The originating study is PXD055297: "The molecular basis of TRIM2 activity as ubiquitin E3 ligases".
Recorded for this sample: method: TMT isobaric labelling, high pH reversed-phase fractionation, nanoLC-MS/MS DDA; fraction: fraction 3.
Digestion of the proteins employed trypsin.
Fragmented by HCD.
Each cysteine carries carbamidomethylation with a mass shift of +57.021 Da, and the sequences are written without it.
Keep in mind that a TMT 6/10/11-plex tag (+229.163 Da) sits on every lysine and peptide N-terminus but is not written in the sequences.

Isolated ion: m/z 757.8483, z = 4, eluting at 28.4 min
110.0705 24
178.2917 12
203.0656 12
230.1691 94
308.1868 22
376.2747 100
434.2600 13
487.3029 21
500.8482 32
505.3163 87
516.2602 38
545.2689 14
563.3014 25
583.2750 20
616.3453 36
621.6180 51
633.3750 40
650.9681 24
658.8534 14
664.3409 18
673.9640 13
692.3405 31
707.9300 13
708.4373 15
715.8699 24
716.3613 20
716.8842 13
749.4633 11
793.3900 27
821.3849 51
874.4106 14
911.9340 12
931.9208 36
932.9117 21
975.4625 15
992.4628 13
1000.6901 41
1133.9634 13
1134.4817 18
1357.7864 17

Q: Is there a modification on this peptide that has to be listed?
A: Nope.

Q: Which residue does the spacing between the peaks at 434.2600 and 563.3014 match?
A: The residue matching the gap of 129.0414 is glutamate (E), residue mass 129.0426.

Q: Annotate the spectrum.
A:
376.2747	y1 +K
505.3163	y2 +E
633.3750	y3 +Q
992.4628	y6 +DDE
434.2600	b2 +GF
563.3014	b3 +E
692.3405	b4 +E
821.3849	b5 +E
715.8699	b8²⁺ +HKD
874.4106	b11²⁺ +SDD
583.2750	b11³⁺
931.9208	b12²⁺ +D
621.6180	b12³⁺
487.3029	y2-H2O
616.3453	y3-NH3
308.1868	y3-H2O²⁺
793.3900	a5
203.0656	internal-DS
110.0705	immonium H
230.1691	cleaved tag

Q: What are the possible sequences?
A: GFEEEHKDSDDDSSDDEQEK 99%

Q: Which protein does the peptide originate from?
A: Splicing factor 3B subunit 2 (SF3B2, Q13435, Homo sapiens), residues 423 to 442 (other genes whose proteins hold it: 1).

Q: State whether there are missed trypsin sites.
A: The sequence shows 1: after K7.

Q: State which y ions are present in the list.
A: y1, y2, y3 and y6.

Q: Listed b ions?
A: b2, b3, b4, b5, b8, b11 and b12.